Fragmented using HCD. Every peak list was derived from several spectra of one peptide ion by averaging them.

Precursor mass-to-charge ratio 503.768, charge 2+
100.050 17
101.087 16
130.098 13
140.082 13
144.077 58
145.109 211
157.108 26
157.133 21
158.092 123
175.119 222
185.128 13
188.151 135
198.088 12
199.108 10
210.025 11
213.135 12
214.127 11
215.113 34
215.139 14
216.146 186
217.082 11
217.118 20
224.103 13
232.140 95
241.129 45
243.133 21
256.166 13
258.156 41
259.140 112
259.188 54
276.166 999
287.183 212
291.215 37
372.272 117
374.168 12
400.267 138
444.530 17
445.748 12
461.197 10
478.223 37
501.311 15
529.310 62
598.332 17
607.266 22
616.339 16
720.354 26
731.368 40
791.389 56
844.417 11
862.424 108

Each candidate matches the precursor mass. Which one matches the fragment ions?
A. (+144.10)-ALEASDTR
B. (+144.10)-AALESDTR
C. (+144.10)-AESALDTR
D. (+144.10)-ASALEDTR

(+144.10)-AALESDTR, candidate B. Matched b and y ions by option: 8 for A, 12 for B, 6 for C and 6 for D.

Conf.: firm, 99%
Assignments:
175.119  y1
276.166  y2
478.223  y4
607.266  y5
720.354  y6
791.389  y7
216.146  b1
287.183  b2
400.267  b3
529.310  b4
616.339  b5
731.368  b6
157.108  y1-H2O
158.092  y1-NH3
258.156  y2-H2O
259.140  y2-NH3
374.168  y3-NH3
461.197  y4-NH3
598.332  b5-H2O
188.151  a1
259.188  a2
372.272  a3
501.311  a4
157.133  internal-AL-CO
185.128  internal-AL
215.139  internal-LE-CO
217.082  internal-ES
243.133  internal-LE
145.109  whole tag